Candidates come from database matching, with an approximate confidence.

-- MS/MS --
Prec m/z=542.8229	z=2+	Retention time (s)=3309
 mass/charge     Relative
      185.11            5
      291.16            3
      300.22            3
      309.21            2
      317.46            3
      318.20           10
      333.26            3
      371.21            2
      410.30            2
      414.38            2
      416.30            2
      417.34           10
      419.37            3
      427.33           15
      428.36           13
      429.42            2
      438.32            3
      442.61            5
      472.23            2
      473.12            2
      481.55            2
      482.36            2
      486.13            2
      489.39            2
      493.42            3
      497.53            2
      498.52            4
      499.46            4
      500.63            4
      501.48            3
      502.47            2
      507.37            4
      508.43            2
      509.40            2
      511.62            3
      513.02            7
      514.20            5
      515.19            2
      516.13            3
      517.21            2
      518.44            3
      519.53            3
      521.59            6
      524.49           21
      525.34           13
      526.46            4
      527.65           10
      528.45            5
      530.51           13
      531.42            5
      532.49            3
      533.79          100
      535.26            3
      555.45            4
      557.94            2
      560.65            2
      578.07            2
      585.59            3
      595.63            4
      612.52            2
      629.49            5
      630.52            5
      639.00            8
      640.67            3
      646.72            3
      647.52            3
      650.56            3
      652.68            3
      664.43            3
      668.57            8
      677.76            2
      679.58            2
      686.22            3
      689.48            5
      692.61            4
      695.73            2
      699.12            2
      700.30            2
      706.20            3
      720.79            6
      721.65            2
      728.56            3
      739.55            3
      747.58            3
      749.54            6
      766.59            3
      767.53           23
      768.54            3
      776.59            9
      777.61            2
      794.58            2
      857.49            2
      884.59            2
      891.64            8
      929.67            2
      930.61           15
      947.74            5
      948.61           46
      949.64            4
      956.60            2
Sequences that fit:
#1 K(+8.01)GDFVIVYK(+8.01) - secure
PTMs: a heavy SILAC label on K1 and a heavy SILAC label on K9; Formula: C40[13C]12H81N7[15N]4O13; Mass error: +1.2 ppm; Intensity explained: 48%; Cleavages seen: 8 of 8; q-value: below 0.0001; From protein: Uncharacterized protein (NWMN_2283, A0A0H3KA78); Protein positions: 74-82; Residues whose order the peaks leave open: none
Assigned peaks:
  318.20 y2 +YK(+8.01)
  417.34 y3 +V
  530.51 y4 +I
  629.49 y5 +V
  776.59 y6 +F
  891.64 y7 +D
  948.61 y8 +G
  309.21 b3 +K(+8.01)GD
  555.45 b5 +FV
  668.57 b6 +I
  767.53 b7 +V
  930.61 b8 +Y
  300.22 y2-H2O
  291.16 b3-H2O
  438.32 b4-H2O
  749.54 b7-H2O
  533.79 precursor-H2O 2+
  531.42 y4 isotope
  768.54 b7 isotope
  777.61 y6 isotope
  949.64 y8 isotope

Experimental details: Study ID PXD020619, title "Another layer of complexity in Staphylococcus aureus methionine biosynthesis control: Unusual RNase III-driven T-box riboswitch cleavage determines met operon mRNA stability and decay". The sample was obtained from Staphylococcus aureus subsp. aureus str. Newman. Digestion: trypsin. MS/MS fragmentation: CID. Expect fragment mass errors of up to 0.5 m/z.